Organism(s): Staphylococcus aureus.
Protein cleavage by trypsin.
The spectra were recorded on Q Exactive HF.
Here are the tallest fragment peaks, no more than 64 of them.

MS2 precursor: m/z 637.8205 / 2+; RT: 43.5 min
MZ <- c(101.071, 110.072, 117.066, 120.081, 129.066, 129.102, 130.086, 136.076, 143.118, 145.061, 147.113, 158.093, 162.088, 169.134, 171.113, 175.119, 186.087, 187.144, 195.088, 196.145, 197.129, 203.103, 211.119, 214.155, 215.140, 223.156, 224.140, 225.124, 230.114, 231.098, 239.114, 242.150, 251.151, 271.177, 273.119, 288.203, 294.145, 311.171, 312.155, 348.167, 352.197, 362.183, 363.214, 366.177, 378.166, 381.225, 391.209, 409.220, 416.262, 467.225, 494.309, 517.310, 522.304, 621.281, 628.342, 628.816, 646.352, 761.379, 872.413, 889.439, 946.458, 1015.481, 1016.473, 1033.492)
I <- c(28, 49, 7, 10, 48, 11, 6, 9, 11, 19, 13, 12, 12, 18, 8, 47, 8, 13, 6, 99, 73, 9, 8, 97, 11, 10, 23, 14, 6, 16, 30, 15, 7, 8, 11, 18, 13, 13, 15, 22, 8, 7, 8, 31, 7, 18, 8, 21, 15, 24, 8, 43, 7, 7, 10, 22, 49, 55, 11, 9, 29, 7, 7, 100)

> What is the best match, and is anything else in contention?
QISGQDETQLR
Estimated probability: 0.99

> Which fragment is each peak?
175.119 (y1), 288.203 (y2), 416.262 (y3), 517.310 (y4), 646.352 (y5), 761.379 (y6), 889.439 (y7), 946.458 (y8), 1033.492 (y9), 242.150 (b2), 158.093 (y1-NH3), 271.177 (y2-NH3), 628.342 (y5-H2O), 872.413 (y7-NH3), 1015.481 (y9-H2O), 1016.473 (y9-NH3), 224.140 (b2-H2O), 225.124 (b2-NH3), 311.171 (b3-H2O), 312.155 (b3-NH3), 101.071 (a1), 214.155 (a2), 628.816 (prec-H2O++), 117.066 (internal-SG-CO), 145.061 (internal-SG), 186.087 (internal-GQ), 203.103 (internal-ET-CO), 230.114 (internal-TQ), 231.098 (internal-ET), 273.119 (internal-SGQ)

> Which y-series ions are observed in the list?
y1, y2, y3, y4, y5, y6, y7, y8 and y9.

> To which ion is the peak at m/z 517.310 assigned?
That peak, m/z 517.310, is y4: the last 4 residues (TQLR), charge 1+.

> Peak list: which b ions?
b2.

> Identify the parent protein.
Trigger factor (tig, P66934), residues 336 to 346.